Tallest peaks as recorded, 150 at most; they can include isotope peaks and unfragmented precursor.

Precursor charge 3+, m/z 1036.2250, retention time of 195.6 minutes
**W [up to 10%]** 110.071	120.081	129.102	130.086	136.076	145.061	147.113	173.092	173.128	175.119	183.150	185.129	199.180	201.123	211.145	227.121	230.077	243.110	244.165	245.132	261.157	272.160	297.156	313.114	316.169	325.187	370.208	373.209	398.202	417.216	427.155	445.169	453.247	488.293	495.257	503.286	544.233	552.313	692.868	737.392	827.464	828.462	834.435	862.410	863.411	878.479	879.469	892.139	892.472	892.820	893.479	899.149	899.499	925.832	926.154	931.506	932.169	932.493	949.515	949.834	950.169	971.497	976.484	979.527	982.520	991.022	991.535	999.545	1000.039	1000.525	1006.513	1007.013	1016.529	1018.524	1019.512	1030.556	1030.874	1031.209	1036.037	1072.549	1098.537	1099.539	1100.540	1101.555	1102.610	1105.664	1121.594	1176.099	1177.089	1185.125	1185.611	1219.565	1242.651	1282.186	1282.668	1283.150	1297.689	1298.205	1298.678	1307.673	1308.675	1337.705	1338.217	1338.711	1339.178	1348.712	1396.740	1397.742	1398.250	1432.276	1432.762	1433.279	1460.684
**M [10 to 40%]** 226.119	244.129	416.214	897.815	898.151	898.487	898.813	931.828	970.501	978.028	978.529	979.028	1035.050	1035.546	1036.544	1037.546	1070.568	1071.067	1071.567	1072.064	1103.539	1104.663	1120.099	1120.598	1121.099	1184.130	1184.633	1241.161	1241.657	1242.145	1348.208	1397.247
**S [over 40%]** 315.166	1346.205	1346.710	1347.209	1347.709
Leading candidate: (carb)-TVATPLNQVANPNSAIFGGARPREEVVQK
Chance of being right: 0.90
Formula: C134H220N42O43; Cleavages seen: 11 of 28; Species: Homo sapiens; Precursor neutral mass: 3105.653 Da
Annotation: 120.08 -> immonium F | 129.10 -> y1-18 | 130.09 -> y1-17 | 145.06 -> b1 | 147.11 -> y1 | 173.09 -> internal AT | 183.15 -> internal PL-28 | 185.13 -> internal AI | 211.15 -> internal PL | 226.12 -> b2-18 | 227.12 -> b2-18 M+1 | 243.11 -> internal NQ | 244.13 -> b2 | 245.13 -> b2 M+1 | 272.16 -> internal VAT | 297.16 -> b3-18 | 315.17 -> b3 | 316.17 -> b3 M+1 | 325.19 -> internal PLN | 398.20 -> b4-18 | 416.21 -> b4 | 417.22 -> b4 M+1 | 453.25 -> internal PLNQ | 495.26 -> b5-18 | 552.31 -> internal PLNQV | 949.52 -> b9-18 | 978.03 -> y18(2+) | 978.53 -> y18(2+) M+1 | 979.03 -> y18(2+) M+2 | 979.53 -> y18(2+) M+3 | 1070.57 -> y20(2+) | 1071.07 -> y20(2+) M+1 | 1071.57 -> y20(2+) M+2 | 1072.06 -> y20(2+) M+3 | 1120.10 -> y21(2+) | 1120.60 -> y21(2+) M+1 | 1121.10 -> y21(2+) M+2 | 1121.59 -> y21(2+) M+3 | 1184.13 -> y22(2+) | 1184.63 -> y22(2+) M+1 | 1185.13 -> y22(2+) M+2 | 1241.16 -> y23(2+) | 1241.66 -> y23(2+) M+1 | 1297.69 -> y24(2+) | 1337.71 -> y25-17(2+) | 1338.22 -> y25-17(2+) M+1 | 1338.71 -> y25-17(2+) M+2 | 1346.21 -> y25(2+) | 1346.71 -> y25(2+) M+1 | 1347.21 -> y25(2+) M+2 | 1347.71 -> y25(2+) M+3 | 1396.74 -> y26(2+) | 1397.25 -> y26(2+) M+1 | 1397.74 -> y26(2+) M+2 | 1398.25 -> y26(2+) M+3 | 1432.28 -> y27(2+)

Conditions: Sample origin: Homo sapiens. Protease for the digest: trypsin. Frag. method: HCD.